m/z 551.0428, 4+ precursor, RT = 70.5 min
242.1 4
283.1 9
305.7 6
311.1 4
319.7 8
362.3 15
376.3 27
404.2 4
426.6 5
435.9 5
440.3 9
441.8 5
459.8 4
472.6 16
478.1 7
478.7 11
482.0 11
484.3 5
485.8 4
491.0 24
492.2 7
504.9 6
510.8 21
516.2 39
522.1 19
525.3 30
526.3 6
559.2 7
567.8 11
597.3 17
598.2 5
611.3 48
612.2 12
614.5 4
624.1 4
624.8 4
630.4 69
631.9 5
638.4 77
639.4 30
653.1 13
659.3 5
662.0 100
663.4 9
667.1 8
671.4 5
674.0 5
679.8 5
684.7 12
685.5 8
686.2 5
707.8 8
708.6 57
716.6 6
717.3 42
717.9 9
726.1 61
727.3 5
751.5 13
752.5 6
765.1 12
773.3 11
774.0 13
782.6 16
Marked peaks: [(662.0, "y13^2+"), (638.4, "b6"), (726.1, "y14^2+"), (611.3, "y12^2+"), (639.4, "b6 isotope"), (525.3, "b5"), (376.3, "b7^2+"), (491.0, "b9^2+"), (510.8, "y10^2+"), (522.1, "y15^3+"), (782.6, "y15^2+"), (751.5, "b7"), (567.8, "y11^2+"), (440.3, "b8^2+"), (319.7, "b6^2+"), (526.3, "b5 isotope"), (404.2, "y4")]
First choice: ARSPIILQTSNGGAHFFAGKE, probability 99%
Chemical formula: C98H153N29O29; Mass error: +1.4 ppm; Matched intensity: 49%; Bonds covered: 8 of 20; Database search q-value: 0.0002; Protein: Fructose-bisphosphate aldolase (fba1, P36580); Measured neutral mass: 2200.142 Da; Order taken from the database: A1-I5, G12-F17, A18-E21

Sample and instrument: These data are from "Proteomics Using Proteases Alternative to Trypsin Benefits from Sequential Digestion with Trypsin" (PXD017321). The sample was sourced from Schizosaccharomyces pombe OY26. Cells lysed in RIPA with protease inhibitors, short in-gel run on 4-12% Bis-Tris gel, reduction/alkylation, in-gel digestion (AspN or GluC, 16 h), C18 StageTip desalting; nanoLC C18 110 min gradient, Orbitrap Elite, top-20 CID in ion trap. Sample details: strain: oy26; material: whole cell lysate; extract: in-gel digest with GluC. Peptides were produced with Glu-C as the protease. The instrument was LTQ Orbitrap Elite, and the fragmentation method was CID. Fragment m/z values are accurate only to about 0.5.